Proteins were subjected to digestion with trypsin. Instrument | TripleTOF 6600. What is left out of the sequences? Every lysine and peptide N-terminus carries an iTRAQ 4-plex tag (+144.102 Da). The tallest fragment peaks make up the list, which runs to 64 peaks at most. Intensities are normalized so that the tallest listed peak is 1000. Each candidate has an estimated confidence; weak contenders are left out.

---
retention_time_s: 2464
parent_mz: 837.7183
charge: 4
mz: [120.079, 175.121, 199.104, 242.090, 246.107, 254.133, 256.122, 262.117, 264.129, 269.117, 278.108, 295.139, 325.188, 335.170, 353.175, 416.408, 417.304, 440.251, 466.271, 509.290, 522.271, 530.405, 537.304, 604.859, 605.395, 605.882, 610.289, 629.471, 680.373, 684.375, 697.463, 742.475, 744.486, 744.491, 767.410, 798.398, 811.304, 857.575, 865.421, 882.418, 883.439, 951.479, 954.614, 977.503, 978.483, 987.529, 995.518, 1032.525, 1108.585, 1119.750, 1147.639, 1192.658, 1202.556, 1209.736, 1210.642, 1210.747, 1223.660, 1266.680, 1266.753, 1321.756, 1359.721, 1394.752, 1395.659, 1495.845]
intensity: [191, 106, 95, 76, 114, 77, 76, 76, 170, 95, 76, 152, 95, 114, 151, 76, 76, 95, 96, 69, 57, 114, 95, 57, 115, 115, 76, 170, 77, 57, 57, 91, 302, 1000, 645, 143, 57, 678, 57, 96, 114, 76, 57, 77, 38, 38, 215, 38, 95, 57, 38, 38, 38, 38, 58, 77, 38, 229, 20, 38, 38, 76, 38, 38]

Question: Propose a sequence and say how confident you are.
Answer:
1. KIVDIPPSALAFNPTTGAGTIIDSGTVFTR (prob. 99%)

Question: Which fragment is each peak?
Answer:
120.079 → immonium F
175.121 → y1
246.107 → SGT internal
262.117 → FN internal
417.304 → b1
440.251 → PSALA internal
466.271 → PPSAL internal
530.405 → b2
537.304 → PPSALA internal
605.395 → b9^2
629.471 → b3
680.373 → y6
697.463 → b11^2
744.486 → b4
767.410 → y7
857.575 → b5
865.421 → y8-NH3
882.418 → y8
954.614 → b6
977.503 → y9-H2O
978.483 → y9-NH3
995.518 → y9
1108.585 → y10
1192.658 → y11-NH3
1209.736 → b9
1266.680 → y12
1394.752 → y14

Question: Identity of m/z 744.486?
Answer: At m/z 744.486: b4, corresponding to the first 4 residues (KIVD), charge 1+.

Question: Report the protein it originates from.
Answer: Peptidase A1 (COLO4_20668, A0A1R3IXS2), residues 288 to 317.

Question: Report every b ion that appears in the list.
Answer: b1, b2, b3, b4, b5, b6, b9 and b11.